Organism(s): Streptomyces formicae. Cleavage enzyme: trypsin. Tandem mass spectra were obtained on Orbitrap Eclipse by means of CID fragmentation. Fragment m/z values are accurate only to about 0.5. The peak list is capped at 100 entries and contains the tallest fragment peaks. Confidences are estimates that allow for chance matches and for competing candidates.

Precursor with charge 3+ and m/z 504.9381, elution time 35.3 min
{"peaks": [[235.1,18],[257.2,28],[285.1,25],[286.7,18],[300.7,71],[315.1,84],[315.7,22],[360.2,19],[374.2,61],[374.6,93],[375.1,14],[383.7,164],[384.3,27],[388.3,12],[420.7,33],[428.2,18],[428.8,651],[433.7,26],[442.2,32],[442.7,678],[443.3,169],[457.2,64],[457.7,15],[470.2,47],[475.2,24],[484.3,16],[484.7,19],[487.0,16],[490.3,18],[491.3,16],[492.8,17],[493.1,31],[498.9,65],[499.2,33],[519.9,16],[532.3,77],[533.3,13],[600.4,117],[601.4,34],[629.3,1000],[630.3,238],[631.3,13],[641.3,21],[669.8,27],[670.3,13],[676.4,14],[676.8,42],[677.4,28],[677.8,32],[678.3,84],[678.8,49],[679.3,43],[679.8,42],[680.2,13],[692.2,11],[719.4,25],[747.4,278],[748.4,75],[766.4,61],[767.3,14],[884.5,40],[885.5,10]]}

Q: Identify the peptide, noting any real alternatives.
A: [TMTpro]-GTHFHPGSGVGR, 99%

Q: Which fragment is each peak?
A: y6 = 532.3; y7 = 629.3; y7^2 = 315.1; y8 = 766.4; y8^2 = 383.7; b3 = 600.4; b3^2 = 300.7; b4 = 747.4; b5 = 884.5; b5^2 = 442.7; b10^2 = 641.3; b11^2 = 669.8; a4 = 719.4; b4^2 or y8-H2O^2 = 374.6; y6 M+1 = 533.3; b3 M+1 = 601.4; y7 M+1 = 630.3; y8 M+1 = 767.3; b5 M+1 = 885.5